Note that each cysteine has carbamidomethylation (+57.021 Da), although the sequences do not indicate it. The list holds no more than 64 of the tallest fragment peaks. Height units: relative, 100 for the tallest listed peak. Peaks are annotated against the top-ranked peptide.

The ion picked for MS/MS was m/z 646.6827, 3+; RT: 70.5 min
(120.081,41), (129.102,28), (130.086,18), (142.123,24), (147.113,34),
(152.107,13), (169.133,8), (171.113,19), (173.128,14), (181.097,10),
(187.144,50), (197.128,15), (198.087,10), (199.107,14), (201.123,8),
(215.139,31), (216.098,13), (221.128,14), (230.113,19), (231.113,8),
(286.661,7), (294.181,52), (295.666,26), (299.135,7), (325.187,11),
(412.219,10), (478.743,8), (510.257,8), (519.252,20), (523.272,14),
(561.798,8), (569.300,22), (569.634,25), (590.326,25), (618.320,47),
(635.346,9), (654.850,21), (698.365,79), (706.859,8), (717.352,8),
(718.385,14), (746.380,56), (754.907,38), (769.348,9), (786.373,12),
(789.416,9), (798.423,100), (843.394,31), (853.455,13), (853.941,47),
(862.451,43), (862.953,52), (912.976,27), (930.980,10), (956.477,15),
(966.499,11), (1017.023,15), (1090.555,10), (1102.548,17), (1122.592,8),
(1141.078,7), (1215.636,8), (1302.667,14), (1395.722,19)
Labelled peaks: 798.423 = y14++; 698.365 = y12++; 294.181 = y2; 862.953 = y15++ isotope; 187.144 = a2; 853.941 = y15-NH3++; 862.451 = y15++; 120.081 = imm. F; 754.907 = y13++; 147.113 = y1; 215.139 = b2; 129.102 = y1-H2O; 912.976 = y16++; 654.850 = y11++; 1395.722 = y12; 230.113 = int TQ; 130.086 = y1-NH3; 197.128 = b2-H2O; 173.128 = int SI-CO; 216.098 = int QS; 853.455 = y15-H2O++; 325.187 = b3-H2O; 412.219 = b4-H2O; 198.087 = int QS-H2O; 789.416 = y14-H2O++; 510.257 = y4; 1122.592 = y9; 201.123 = int SI; 561.798 = y9++
Possible peptides:
- LTQSISSVLRTNQSEFK, high, 99%
PTMs: none
Theoretical neutral mass: 1937.0218 Da
Error: +2.3 ppm
Bond coverage: 10 of 16
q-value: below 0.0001
Protein match: Eukaryotic translation initiation factor 4 gamma 3 isoform X1 (LOC113495640, A0A7E5VPR5)
Residues: 717-733
Neutral mass: 1937.026 Da
Residues whose order the peaks leave open: S7-V8, L9-Q13, S14-E15

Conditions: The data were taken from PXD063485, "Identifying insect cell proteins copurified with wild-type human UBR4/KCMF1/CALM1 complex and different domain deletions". Material from Trichoplusia ni was analysed. Experimental condition: strain: High Five cells; material: purified recombinant human UBR4/KCMF1/CALM1 complex with copurified insect proteins; extract: HisTrap affinity and size-exclusion purification. Protease for the digest: trypsin. The peptide ions were fragmented by HCD; the mass spectrometer was Orbitrap Exploris 480.